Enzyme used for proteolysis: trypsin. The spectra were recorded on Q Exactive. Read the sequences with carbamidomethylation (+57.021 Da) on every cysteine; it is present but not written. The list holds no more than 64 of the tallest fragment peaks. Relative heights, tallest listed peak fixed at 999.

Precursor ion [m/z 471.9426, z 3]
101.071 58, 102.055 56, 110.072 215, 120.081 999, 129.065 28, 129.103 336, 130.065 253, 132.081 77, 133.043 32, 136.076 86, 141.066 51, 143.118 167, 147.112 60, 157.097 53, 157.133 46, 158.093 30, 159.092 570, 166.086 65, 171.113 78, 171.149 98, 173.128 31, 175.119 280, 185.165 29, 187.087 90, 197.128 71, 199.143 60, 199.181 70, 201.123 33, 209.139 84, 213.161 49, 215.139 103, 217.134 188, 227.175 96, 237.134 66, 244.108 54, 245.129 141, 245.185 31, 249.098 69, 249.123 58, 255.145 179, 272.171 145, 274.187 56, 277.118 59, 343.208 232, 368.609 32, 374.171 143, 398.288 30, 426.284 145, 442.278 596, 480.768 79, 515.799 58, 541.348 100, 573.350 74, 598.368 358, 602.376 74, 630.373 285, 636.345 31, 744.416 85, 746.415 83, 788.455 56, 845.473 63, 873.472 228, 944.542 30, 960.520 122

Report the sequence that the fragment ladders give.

The precursor at m/z 471.9426, charge 3+, has a neutral mass of 1412.806 Da.

Series: y; read from: C-terminus; start: water plus a proton (19.018):
y1 175.119: +156.101 = R
y2 272.171: +97.052 = P
y3 343.208: +71.037 = A
y4 442.278: +99.070 = V
y5 541.348: +99.070 = V
y6 598.368: +57.020 = G
Delta (MH+ - last y): 815.45 = a stretch that the mass alone does not identify

From a start of one proton (1.007), the b ions read from the N-terminal end:
b 426.284: +425.277 = a stretch that the mass alone does not identify
b 573.350: +147.066 = F
b 630.373: +57.023 = G
b 873.472: +243.099 = possibly D + Q, or E + N, or G + W (order not shown)

The complement of y 598.368 lies 186.08 from b 630.373: W

So far the sequence reads [gap 425.277]FGWGVVAPR, with masses in place of the unread parts.

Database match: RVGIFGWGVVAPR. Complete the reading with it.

Gap 425.277 -> RVGI (425.275)
The peptide's calculated mass is 1412.804 Da.

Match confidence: confident
Annotation:
120.08 → b2-NH3++
129.10 → int VG-CO
143.12 → int GI-CO
157.10 → int VG
158.09 → y1-NH3
159.09 → imm W
171.11 → int GI
171.15 → int VV-CO
175.12 → y1
199.14 → int VV
244.11 → int GW
255.15 → y2-NH3
272.17 → y2
343.21 → y3
398.29 → a4
426.28 → b4
442.28 → y4
541.35 → y5
573.35 → b5
598.37 → y6
602.38 → a6
630.37 → b6
845.47 → a8
873.47 → b8